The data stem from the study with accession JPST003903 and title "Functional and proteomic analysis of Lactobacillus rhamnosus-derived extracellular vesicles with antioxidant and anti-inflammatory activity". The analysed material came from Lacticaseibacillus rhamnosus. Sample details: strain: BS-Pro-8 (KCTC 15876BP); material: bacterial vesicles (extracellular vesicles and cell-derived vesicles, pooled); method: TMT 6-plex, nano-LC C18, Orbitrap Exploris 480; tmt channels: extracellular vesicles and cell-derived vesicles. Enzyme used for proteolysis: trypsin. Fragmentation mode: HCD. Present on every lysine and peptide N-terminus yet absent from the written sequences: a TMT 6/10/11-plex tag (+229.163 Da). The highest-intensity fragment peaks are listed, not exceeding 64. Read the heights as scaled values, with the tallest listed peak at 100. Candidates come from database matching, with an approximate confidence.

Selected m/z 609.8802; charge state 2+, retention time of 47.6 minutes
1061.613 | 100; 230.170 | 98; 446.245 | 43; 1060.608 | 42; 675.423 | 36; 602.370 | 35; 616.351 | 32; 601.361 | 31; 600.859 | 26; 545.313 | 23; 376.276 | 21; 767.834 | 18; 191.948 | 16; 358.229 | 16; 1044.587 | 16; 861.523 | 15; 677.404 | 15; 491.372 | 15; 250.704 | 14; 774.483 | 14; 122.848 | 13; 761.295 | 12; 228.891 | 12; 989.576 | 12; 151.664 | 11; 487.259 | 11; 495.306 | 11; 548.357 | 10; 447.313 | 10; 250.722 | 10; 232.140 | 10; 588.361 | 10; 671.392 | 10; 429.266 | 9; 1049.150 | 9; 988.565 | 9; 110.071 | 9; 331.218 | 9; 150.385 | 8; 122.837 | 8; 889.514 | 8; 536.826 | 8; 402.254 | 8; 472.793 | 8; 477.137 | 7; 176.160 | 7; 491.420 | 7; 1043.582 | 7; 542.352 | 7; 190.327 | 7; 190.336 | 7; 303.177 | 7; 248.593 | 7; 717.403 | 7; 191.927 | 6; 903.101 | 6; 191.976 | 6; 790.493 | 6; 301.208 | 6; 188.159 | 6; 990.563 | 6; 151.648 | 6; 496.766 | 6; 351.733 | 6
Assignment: QALETAK, 99%
PTMs: only the fixed ones
Share of listed intensity explained: 25%
Bonds covered: 6 of 6
Interpreted peaks: 230.170 -> tag ion; 601.361 -> precursor-NH3++; 376.276 -> y1; 358.229 -> b1; 861.523 -> y6; 677.404 -> y4; 548.357 -> y3; 447.313 -> y2; 671.392 -> b4; 429.266 -> b2; 542.352 -> b3; 790.493 -> y5